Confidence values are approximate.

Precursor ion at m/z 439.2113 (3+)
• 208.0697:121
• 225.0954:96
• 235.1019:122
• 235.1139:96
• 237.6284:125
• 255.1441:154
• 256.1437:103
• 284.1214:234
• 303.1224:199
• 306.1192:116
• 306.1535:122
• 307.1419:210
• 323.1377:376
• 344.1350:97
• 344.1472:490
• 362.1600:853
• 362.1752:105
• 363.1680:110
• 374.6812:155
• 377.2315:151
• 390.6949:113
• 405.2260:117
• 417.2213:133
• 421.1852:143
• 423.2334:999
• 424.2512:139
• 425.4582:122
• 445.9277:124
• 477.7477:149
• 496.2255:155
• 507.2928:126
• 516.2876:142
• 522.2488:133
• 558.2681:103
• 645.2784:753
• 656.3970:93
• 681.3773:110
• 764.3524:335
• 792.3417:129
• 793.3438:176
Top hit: SHHPADFTPAVH - 0.99
Monoisotopic mass: 1314.6105 Da
Backbone bonds with an ion: 6 of 11
Measured neutral mass: 1314.612 Da
Peak annotations: b2 = 225.0954, y2 = 255.1441, internal PAD = 284.1214, internal HPA = 306.1535, b6²⁺ = 323.1377, b3-H2O = 344.1472, b3 = 362.1600, y4-H2O = 405.2260, y4 = 423.2334, b6 = 645.2784, b7 = 792.3417

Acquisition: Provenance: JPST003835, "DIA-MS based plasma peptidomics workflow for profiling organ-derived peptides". The sample comes from Mus musculus. The study builds a DIA-MS peptidomics workflow for mouse plasma, using organ-derived peptides to make empirical spectral libraries. Peptide extracts from plasma and eleven organs were acquired by DDA and DIA, used to build libraries, and then applied to plasma DIA data. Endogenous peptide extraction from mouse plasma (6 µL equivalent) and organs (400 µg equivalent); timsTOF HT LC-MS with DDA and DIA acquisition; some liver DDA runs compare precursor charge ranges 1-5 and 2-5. Sample details: material: kidney; extract: endogenous peptide extract. Enzyme: none (no digestion step). Instrument = timsTOF HT.